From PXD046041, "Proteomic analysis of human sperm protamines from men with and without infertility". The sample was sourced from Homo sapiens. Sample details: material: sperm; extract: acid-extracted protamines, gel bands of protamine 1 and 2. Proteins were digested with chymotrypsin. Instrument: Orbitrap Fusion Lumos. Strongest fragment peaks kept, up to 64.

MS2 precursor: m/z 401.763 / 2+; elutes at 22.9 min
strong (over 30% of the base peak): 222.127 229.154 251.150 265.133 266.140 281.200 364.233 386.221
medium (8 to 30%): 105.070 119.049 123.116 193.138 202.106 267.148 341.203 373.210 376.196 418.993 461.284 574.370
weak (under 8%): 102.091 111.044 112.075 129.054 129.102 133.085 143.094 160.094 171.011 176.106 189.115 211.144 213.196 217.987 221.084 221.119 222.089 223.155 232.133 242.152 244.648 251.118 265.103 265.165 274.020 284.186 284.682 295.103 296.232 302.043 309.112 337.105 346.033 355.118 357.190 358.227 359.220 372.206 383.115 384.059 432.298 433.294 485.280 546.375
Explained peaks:
mz,ion
211.144,y2-H2O
223.155,a2
229.154,y2
251.150,b2
364.233,b3
433.294,a4
461.284,b4
546.375,a5
574.370,b5
Proposed sequence: LHLPLPL - very likely, 85%
Modifications: none; Elemental formula: C40H67N9O8; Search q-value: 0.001; Cleavage: one end was not made by the enzyme